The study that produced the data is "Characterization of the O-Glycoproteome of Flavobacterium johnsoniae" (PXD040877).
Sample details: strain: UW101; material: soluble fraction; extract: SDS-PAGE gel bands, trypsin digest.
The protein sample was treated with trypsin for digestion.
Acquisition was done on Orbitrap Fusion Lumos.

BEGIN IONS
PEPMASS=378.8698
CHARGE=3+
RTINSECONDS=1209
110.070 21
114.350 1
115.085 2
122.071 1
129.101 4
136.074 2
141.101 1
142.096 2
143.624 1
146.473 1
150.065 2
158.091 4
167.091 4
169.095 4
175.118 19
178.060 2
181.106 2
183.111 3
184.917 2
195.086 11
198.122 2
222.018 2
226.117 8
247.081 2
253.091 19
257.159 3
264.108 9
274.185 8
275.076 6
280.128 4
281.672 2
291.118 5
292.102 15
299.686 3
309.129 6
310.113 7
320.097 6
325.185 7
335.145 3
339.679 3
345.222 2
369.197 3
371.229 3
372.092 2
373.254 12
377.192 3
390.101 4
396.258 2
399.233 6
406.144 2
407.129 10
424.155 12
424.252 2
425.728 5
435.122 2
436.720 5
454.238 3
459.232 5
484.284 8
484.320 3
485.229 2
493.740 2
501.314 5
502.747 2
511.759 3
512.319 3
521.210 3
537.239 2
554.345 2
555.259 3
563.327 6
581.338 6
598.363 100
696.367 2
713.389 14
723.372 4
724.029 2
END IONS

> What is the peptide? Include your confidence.
INGHDPQVVR 0.99

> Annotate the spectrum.
110.070 (immonium H); 158.091 (y1-NH3); 167.091 (int. GH-CO); 175.118 (y1); 195.086 (int. GH); 198.122 (int. PQ-CO); 226.117 (int. PQ); 253.091 (int. HD); 257.159 (a3); 274.185 (y2); 299.686 (y5(2+)); 309.129 (int. NGH); 310.113 (int. GHD); 325.185 (int. PQV); 373.254 (y3); 424.155 (int. NGHD); 424.252 (int. PQVV); 425.728 (y7(2+)); 454.238 (y8(2+)); 484.284 (y4-NH3); 501.314 (y4); 502.747 (y9-NH3(2+)); 537.239 (b5); 581.338 (y5-NH3); 598.363 (y5); 696.367 (y6-NH3); 713.389 (y6)

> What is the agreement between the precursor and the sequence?
The theoretical value, m/z 378.8720, yields a relative error of -5.8 ppm.

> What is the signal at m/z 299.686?
It is y5(2+) at m/z 299.686: the last 5 residues (PQVVR), charge 2+.